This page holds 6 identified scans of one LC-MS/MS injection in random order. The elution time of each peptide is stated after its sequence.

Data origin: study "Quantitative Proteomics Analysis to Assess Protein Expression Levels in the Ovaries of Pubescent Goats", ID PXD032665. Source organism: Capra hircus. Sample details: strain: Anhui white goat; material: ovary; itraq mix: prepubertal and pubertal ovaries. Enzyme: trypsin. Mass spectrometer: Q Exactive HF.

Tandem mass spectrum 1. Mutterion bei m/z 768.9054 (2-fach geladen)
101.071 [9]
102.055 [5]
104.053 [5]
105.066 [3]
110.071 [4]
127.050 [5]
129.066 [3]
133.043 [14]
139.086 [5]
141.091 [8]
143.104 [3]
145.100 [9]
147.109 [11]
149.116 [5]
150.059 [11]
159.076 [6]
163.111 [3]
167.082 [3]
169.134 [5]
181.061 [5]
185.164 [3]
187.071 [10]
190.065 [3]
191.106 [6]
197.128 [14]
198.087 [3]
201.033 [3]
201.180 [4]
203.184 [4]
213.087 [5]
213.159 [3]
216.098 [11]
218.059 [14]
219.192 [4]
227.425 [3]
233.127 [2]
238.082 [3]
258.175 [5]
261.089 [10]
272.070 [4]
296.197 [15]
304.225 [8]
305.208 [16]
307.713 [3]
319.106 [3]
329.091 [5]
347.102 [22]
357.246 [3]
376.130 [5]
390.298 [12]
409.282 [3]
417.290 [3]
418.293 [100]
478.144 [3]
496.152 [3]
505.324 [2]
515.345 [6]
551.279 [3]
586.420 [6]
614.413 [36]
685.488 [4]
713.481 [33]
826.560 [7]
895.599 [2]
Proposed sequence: [iTRAQ8plex]-LPVVISQC[Carbamidomethyl]GEM 0.99
Annotated peaks: {"b1": 418.293, "b3": 614.413, "b4": 713.481, "internal C[Carbamidomethyl]GE": 347.102, "intact tag": 305.208, "internal PVV": 296.197, "internal C[Carbamidomethyl]G": 218.059, "immonium C(cam)": 133.043, "internal PV": 197.128, "a1": 390.298, "y1": 150.059, "internal SQ": 216.098, "y2-H2O": 261.089, "internal GE": 187.071, "immonium Q": 101.071, "b5": 826.560, "b2": 515.345, "a3": 586.420, "internal GE-CO": 159.076, "immonium E": 102.055, "internal PV-CO": 169.134, "internal C[Carbamidomethyl]GE-H2O": 329.091, "immonium M": 104.053, "a4": 685.488, "y4": 496.152, "y4-H2O": 478.144, "internal VI-CO": 185.164, "internal SQ-H2O": 198.087, "internal C[Carbamidomethyl]G-CO": 190.065, "internal VI": 213.159, "b6-H2O": 895.599}
Recorded at 53.3 min

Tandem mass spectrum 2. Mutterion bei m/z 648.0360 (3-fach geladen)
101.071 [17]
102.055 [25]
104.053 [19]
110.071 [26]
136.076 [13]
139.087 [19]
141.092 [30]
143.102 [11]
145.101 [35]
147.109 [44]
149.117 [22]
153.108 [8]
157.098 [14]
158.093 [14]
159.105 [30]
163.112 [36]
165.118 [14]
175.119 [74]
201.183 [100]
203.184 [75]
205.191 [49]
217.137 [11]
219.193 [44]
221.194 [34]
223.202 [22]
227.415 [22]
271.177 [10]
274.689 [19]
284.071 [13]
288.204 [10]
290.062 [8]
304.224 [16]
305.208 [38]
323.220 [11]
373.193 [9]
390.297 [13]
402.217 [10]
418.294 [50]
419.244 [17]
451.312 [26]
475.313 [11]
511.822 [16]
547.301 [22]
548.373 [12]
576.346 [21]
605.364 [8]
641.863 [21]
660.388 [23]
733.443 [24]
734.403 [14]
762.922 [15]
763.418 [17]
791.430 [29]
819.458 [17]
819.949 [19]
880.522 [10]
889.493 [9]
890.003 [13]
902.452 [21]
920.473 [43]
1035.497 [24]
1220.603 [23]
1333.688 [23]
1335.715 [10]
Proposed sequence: [iTRAQ8plex]-IGK[iTRAQ8plex]DEMLQMIR 0.99
Annotated peaks: {"y1": 175.119, "b1": 418.294, "y7": 920.473, "y6": 791.430, "immonium E": 102.055, "y8": 1035.497, "y5": 660.388, "y4": 547.301, "y7-H2O": 902.452, "b5^2": 576.346, "b6^2": 641.863, "immonium M": 104.053, "b9-NH3^2": 819.458, "immonium Q": 101.071, "y10^2 iso1": 763.418, "y3": 419.244, "b4^2": 511.822, "y10^2": 762.922, "y1-NH3": 158.093, "y9^2": 734.403, "a1": 390.297, "b2": 475.313, "y2": 288.204, "y2-NH3": 271.177, "y3-NH3": 402.217, "internal MLQ": 373.193}
Recorded at 44.6 min

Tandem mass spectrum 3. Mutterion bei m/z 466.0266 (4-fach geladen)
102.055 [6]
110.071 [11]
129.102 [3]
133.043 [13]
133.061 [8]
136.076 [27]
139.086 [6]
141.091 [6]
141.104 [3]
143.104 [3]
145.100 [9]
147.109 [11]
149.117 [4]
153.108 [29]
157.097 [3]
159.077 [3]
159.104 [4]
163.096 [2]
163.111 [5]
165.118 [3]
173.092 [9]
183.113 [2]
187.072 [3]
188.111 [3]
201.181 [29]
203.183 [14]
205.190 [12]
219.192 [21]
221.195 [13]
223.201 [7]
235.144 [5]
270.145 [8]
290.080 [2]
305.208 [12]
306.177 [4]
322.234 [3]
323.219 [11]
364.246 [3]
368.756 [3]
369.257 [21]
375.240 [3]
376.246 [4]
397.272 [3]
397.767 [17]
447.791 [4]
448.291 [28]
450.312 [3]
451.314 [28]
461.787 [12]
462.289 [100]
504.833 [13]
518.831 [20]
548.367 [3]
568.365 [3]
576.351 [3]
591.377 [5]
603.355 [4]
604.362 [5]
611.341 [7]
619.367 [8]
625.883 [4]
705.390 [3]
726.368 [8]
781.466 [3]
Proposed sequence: [iTRAQ8plex]-K[iTRAQ8plex]GELVDC[Carbamidomethyl]K[iTRAQ8plex] 0.99
Annotated peaks: {"b3^2": 462.289, "y1": 451.314, "b1^2": 369.257, "b4^2": 518.831, "b2^2": 397.767, "immonium C(cam)": 133.043, "intact tag": 305.208, "y3": 726.368, "y2": 611.341, "immonium E": 102.055, "b6^2": 625.883, "y2^2": 306.177, "b5^2": 568.365}
Recorded at 28.5 min

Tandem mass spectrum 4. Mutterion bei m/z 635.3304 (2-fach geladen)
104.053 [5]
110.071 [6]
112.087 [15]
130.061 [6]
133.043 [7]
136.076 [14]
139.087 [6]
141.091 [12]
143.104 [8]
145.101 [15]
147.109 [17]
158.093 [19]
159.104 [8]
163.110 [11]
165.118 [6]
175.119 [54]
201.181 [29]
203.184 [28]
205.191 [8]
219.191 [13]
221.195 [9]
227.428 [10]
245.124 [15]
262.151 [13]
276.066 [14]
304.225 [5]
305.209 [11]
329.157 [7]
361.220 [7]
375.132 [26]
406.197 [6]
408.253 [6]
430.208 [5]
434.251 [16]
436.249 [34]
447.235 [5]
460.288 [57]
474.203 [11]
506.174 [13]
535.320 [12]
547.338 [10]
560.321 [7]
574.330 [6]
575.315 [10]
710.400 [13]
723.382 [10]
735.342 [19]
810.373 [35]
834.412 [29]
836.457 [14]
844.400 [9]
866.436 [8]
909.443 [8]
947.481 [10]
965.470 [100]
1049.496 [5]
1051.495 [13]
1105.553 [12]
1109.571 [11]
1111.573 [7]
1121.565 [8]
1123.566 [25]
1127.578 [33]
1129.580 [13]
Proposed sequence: [iTRAQ8plex]-MVC[Carbamidomethyl]DVVSR 0.99
Annotated peaks: {"y4": 460.288, "y1": 175.119, "b4": 810.373, "b1": 436.249, "y7": 834.412, "internal VC[Carbamidomethyl]D": 375.132, "y6": 735.342, "y1-NH3": 158.093, "y2-NH3": 245.124, "immonium R-NH3": 112.087, "y2": 262.151, "b2": 535.320, "internal VC[Carbamidomethyl]DV": 474.203, "y5": 575.315, "b5": 909.443, "immonium C(cam)": 133.043, "y3": 361.220, "a1": 408.253, "immonium M": 104.053}
Recorded at 34.4 min

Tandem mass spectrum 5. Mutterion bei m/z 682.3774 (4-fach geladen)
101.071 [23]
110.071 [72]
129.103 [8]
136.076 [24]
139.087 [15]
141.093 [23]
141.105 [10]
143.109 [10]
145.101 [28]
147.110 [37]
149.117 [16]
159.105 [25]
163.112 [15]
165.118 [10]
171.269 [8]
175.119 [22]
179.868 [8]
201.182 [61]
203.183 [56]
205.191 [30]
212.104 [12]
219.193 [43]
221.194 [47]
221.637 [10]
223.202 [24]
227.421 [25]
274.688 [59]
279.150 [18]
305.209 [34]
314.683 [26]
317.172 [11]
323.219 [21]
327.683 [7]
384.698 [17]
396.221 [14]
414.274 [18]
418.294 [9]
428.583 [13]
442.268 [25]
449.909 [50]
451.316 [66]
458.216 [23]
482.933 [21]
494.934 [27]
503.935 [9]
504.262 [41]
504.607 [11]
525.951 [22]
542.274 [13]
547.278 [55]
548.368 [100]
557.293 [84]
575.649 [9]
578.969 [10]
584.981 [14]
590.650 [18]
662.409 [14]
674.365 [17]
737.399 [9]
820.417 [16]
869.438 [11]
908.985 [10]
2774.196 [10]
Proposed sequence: [iTRAQ8plex]-HDPNM[Oxidation]K[iTRAQ8plex]YELQLANPK[iTRAQ8plex] 0.99
Annotated peaks: {"y2": 548.368, "b2": 557.293, "immonium H": 110.071, "y1": 451.316, "y2^2": 274.688, "b8^3": 547.278, "b6^3": 449.909, "b7^3": 504.262, "intact tag": 305.209, "b1": 442.268, "immonium Y": 136.076, "b5^2": 458.216, "immonium Q": 101.071, "b2^2": 279.150, "a1": 414.274, "b4^2": 384.698, "b6^2": 674.365, "b8^2": 820.417, "b9^3": 584.981, "internal LANP": 396.221, "y3": 662.409, "b1^2": 221.637, "b3^2": 327.683}
Recorded at 33.0 min

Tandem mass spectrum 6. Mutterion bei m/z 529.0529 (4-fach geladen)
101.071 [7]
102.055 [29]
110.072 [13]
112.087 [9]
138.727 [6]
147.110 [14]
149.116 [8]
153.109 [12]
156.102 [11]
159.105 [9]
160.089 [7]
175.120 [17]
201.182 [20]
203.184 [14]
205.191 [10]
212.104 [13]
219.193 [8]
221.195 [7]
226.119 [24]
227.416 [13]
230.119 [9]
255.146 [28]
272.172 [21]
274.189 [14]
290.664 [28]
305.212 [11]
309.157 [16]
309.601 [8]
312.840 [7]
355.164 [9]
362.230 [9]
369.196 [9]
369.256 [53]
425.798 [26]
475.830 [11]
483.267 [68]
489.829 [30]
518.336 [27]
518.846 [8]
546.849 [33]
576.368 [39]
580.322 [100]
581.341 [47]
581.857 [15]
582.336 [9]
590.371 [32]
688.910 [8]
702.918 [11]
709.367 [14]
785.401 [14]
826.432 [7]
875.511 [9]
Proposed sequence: [iTRAQ8plex]-K[iTRAQ8plex]LQGGSPQEPPNPR 0.99
Annotated peaks: {"y5": 580.322, "y4": 483.267, "b1^2": 369.256, "b5^2": 546.849, "b6^2": 590.371, "b3^2": 489.829, "immonium E": 102.055, "y2-NH3": 255.146, "y5^2": 290.664, "b4^2": 518.336, "b2^2": 425.798, "internal PQ": 226.119, "y2": 272.172, "y1": 175.120, "internal PPN": 309.157, "b6-NH3^2": 581.857, "y6": 709.367, "internal PN": 212.104, "b8^2": 702.918, "intact tag": 305.212, "immonium R-NH3": 112.087, "immonium Q": 101.071}
Recorded at 25.6 min